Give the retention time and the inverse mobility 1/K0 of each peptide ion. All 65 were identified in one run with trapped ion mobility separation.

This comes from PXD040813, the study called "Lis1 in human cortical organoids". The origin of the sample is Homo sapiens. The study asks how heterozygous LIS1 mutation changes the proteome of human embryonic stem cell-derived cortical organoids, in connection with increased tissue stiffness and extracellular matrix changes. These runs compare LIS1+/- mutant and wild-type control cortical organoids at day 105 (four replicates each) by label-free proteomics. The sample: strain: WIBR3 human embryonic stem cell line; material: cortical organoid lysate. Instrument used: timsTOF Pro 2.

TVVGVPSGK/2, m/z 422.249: 16.4 min, 1/K0 0.740
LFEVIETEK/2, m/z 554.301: 46.4 min, 1/K0 0.862
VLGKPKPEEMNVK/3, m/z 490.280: 15.8 min, 1/K0 0.825
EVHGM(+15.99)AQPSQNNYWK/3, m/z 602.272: 18.8 min, 1/K0 0.796
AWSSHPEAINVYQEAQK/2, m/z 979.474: 51.5 min, 1/K0 1.118
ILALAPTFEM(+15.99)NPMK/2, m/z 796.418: 61.3 min, 1/K0 1.014
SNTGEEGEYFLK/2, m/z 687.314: 35.8 min, 1/K0 0.919
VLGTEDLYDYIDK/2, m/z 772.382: 63.3 min, 1/K0 0.995
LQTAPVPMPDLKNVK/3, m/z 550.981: 48.9 min, 1/K0 0.870
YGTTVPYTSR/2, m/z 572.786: 23.7 min, 1/K0 0.847
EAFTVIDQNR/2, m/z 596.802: 34.3 min, 1/K0 0.865
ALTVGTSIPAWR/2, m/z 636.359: 54.9 min, 1/K0 0.896
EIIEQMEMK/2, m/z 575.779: 39.1 min, 1/K0 0.870
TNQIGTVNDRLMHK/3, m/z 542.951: 20.9 min, 1/K0 0.754
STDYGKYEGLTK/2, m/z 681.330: 21.8 min, 1/K0 0.959
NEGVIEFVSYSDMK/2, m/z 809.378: 59.7 min, 1/K0 1.010
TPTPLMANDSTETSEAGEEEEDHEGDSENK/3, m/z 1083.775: 33.8 min, 1/K0 1.050
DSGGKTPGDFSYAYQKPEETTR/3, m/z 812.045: 31.5 min, 1/K0 0.909
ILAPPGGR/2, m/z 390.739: 16.9 min, 1/K0 0.711
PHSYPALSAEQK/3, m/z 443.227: 15.3 min, 1/K0 0.691
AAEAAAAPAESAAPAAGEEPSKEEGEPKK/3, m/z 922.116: 19.7 min, 1/K0 1.013
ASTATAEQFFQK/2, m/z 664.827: 36.8 min, 1/K0 0.911
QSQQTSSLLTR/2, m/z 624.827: 18.6 min, 1/K0 0.907
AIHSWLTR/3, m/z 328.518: 25.0 min, 1/K0 0.661
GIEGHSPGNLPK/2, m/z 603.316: 15.5 min, 1/K0 0.882
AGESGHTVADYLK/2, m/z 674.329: 26.9 min, 1/K0 0.979
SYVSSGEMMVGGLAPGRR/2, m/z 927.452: 47.4 min, 1/K0 1.112
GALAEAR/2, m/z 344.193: 4.9 min, 1/K0 0.696
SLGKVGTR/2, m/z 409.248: 4.0 min, 1/K0 0.748
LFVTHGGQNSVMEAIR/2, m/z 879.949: 29.7 min, 1/K0 1.166
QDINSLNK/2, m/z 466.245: 10.8 min, 1/K0 0.768
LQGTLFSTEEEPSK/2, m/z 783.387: 41.1 min, 1/K0 0.972
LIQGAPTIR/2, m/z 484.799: 29.0 min, 1/K0 0.798
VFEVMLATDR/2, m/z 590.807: 52.1 min, 1/K0 0.877
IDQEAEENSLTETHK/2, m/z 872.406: 19.3 min, 1/K0 1.075
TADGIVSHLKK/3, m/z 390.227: 14.4 min, 1/K0 0.678
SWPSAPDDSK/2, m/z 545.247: 22.0 min, 1/K0 0.822
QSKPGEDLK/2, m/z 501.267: 3.9 min, 1/K0 0.816
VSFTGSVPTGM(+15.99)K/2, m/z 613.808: 30.5 min, 1/K0 0.887
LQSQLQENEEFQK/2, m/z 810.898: 28.8 min, 1/K0 1.000
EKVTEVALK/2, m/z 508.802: 15.1 min, 1/K0 0.822
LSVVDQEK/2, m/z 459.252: 15.3 min, 1/K0 0.795
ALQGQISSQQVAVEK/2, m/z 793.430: 30.4 min, 1/K0 0.994
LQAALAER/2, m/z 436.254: 16.4 min, 1/K0 0.759
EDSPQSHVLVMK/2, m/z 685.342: 25.6 min, 1/K0 0.938
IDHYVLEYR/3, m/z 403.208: 32.1 min, 1/K0 0.710
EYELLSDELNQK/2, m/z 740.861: 50.9 min, 1/K0 0.970
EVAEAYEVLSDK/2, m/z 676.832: 43.3 min, 1/K0 0.929
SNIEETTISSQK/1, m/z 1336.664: 18.5 min, 1/K0 1.533
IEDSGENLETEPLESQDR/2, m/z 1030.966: 39.8 min, 1/K0 1.078
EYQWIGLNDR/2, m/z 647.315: 50.1 min, 1/K0 0.914
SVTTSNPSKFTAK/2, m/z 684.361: 12.2 min, 1/K0 0.954
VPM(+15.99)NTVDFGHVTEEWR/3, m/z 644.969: 51.1 min, 1/K0 0.868
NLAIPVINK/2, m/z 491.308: 48.2 min, 1/K0 0.798
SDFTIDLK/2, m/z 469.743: 45.5 min, 1/K0 0.774
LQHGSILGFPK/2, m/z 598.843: 38.6 min, 1/K0 0.920
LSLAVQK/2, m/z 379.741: 28.6 min, 1/K0 0.714
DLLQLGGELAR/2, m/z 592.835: 63.2 min, 1/K0 0.909
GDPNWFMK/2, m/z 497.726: 43.3 min, 1/K0 0.786
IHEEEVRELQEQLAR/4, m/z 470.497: 45.8 min, 1/K0 0.740
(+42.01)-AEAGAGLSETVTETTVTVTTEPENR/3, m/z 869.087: 68.0 min, 1/K0 1.065
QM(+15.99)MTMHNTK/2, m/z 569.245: 3.7 min, 1/K0 0.865
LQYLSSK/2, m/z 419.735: 17.3 min, 1/K0 0.767
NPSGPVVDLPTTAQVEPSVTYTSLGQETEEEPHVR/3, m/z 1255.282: 64.3 min, 1/K0 1.121
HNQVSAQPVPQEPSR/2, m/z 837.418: 15.3 min, 1/K0 0.989